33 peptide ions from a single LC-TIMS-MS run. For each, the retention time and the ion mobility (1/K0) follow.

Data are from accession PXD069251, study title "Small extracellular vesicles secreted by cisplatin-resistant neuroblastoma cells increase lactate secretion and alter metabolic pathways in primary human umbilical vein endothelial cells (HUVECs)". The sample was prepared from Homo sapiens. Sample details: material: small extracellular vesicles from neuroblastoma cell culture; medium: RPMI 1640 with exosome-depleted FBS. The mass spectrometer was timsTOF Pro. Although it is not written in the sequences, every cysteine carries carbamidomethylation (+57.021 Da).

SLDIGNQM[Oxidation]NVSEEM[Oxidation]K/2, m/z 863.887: 19.4 min, 1/K0 1.033
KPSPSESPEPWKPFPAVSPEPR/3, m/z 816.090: 29.2 min, 1/K0 0.933
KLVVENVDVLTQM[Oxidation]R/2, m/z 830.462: 30.0 min, 1/K0 1.063
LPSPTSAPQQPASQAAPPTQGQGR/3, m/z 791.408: 20.5 min, 1/K0 0.990
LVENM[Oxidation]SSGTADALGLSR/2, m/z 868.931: 26.0 min, 1/K0 1.066
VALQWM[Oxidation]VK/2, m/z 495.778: 28.6 min, 1/K0 0.830
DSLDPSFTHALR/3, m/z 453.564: 28.1 min, 1/K0 0.777
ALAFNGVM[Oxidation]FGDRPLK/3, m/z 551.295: 34.1 min, 1/K0 0.826
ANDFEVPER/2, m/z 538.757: 19.9 min, 1/K0 0.843
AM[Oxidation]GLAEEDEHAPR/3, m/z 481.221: 11.6 min, 1/K0 0.791
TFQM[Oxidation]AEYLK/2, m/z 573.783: 21.7 min, 1/K0 0.909
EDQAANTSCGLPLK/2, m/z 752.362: 21.6 min, 1/K0 1.005
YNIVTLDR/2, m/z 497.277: 26.5 min, 1/K0 0.816
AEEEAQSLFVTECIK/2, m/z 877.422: 35.2 min, 1/K0 1.074
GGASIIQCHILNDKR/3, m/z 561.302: 20.4 min, 1/K0 0.829
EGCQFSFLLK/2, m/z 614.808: 40.3 min, 1/K0 0.910
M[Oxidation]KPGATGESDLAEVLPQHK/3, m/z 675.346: 22.4 min, 1/K0 0.912
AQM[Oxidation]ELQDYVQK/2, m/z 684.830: 20.7 min, 1/K0 0.962
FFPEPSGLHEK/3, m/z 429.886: 23.0 min, 1/K0 0.775
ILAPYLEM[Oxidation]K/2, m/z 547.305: 28.5 min, 1/K0 0.887
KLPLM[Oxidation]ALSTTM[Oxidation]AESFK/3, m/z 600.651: 31.6 min, 1/K0 0.909
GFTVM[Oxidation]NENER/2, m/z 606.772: 13.9 min, 1/K0 0.898
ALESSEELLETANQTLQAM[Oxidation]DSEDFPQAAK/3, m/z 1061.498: 47.0 min, 1/K0 1.054
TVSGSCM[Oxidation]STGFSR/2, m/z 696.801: 12.1 min, 1/K0 0.951
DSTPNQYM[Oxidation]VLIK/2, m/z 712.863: 29.5 min, 1/K0 0.976
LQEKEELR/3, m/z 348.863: 9.7 min, 1/K0 0.708
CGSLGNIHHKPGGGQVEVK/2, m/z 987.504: 10.3 min, 1/K0 1.106
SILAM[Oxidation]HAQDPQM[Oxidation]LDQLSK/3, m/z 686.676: 25.7 min, 1/K0 0.857
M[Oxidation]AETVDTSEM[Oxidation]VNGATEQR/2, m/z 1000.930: 15.6 min, 1/K0 1.094
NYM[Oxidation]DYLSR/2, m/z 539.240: 21.2 min, 1/K0 0.854
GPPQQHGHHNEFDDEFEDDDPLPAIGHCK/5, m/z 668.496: 28.7 min, 1/K0 0.876
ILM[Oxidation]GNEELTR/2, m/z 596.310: 18.6 min, 1/K0 0.896
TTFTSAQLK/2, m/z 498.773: 17.4 min, 1/K0 0.821